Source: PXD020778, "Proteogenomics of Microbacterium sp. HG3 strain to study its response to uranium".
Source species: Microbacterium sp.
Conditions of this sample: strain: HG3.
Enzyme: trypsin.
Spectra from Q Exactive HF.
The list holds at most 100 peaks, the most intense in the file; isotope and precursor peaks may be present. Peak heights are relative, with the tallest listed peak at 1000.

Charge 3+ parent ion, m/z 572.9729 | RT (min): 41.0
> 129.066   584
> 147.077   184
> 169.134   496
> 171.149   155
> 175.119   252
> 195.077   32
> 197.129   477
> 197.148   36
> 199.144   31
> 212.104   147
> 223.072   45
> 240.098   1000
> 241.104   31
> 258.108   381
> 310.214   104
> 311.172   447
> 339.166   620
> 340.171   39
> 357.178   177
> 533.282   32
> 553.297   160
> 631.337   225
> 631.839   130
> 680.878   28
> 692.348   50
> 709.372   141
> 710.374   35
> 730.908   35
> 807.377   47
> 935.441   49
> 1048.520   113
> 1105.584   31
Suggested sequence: EQVVPVIQDTYNRR
Probability correct: 75%
Could also be: EQVVPVLQDTYNRR 25%
Neutral mass: 1715.897 Da
Interpreted peaks (top candidate):
mz,ion
169.13,int VP-CO
171.15,int VV-CO
175.12,y1
197.13,int VP
199.14,int VV
240.10,b2-H2O
241.10,b2-H2O M+1
258.11,b2
310.21,int PVI
339.17,b3-H2O
340.17,b3-H2O M+1
357.18,b3
533.28,y8++
553.30,b5
631.34,y10++
631.84,y10++ M+1
680.88,y11++
692.35,y5-NH3
709.37,y5
710.37,y5 M+1
807.38,y6-NH3
935.44,y7-NH3
1048.52,y8-NH3